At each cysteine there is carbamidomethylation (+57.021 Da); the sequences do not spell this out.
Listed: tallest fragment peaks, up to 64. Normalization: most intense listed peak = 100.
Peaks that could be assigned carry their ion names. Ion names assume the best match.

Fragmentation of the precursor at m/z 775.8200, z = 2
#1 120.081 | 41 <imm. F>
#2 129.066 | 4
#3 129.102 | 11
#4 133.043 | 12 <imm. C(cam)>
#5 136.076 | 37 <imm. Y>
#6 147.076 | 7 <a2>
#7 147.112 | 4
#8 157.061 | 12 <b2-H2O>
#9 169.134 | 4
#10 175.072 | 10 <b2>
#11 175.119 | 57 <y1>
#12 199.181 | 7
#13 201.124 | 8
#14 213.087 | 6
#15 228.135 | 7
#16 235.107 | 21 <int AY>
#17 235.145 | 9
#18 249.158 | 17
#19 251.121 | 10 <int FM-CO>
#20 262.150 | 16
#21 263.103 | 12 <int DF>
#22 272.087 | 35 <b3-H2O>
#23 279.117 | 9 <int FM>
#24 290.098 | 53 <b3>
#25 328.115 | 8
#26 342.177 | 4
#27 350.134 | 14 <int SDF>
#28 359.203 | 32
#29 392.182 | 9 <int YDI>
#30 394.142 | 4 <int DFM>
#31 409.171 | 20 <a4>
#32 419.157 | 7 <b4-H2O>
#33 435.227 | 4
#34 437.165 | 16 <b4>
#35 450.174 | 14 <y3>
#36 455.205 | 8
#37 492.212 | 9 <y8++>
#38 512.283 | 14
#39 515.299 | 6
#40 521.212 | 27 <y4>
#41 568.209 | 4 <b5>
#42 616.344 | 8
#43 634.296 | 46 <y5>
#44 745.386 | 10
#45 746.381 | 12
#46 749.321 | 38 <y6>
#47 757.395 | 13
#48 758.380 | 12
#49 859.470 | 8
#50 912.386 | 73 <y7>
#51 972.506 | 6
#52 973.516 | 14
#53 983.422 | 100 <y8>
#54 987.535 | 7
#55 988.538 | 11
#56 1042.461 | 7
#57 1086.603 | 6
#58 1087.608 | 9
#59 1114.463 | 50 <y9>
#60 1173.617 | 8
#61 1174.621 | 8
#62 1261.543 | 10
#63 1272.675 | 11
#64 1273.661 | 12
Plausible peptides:
#1 SSDFMAYDIACDR [firm]
Modified residues: only the fixed ones
Chemical formula: C64H95N17O24S2
Precursor mass error: +5.0 ppm
Explained intensity: 69%
Cleavages seen: 10 of 12
Species: Homo sapiens
Precursor neutral mass: 1549.625 Da

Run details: The sample derives from Homo sapiens. Recorded for this sample: material: urine; clinical group: healthy; extract: protein fraction (ultrafiltration retentate, digested); fraction: fraction 3-5; method: LC-MS/MS, Q Exactive. The spectra were recorded with HCD fragmentation.